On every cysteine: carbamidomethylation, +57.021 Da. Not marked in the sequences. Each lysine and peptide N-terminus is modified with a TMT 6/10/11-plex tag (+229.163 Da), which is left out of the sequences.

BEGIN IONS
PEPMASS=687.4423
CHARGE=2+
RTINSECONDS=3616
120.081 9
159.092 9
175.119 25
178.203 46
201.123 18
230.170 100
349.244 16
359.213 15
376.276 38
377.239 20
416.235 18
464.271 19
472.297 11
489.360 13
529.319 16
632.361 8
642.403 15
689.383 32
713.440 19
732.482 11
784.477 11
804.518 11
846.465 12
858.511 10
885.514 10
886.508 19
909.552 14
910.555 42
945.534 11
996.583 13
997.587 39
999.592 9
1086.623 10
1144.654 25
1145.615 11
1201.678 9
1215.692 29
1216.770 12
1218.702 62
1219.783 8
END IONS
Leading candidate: GELLAATLK - 98%
Modifications: only the fixed ones
Theoretical neutral mass: 1372.8695 Da
Mass error: +0.4 ppm
Share of listed intensity explained: 29%
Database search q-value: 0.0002
Precursor neutral mass: 1372.870 Da
Stretches of unproven order: G1-E2
Ion assignments: 230.170 -> cleaved tag; 376.276 -> y1; 416.235 -> b2; 489.360 -> y2; 529.319 -> b3; 642.403 -> b4; 713.440 -> b5; 732.482 -> y5; 784.477 -> b6

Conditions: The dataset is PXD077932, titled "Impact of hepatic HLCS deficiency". The sample comes from Mus musculus. Sample conditions: run type: fraction series; material: liver; genotype: Hlcs floxed; time: 24 h fasted; tmt mix: eGFP-injected control and iCre-injected Hlcs liver knockout; fraction: 11. Digestion: trypsin. The fragmentation method was HCD, and the measurements were made on Orbitrap Fusion Lumos.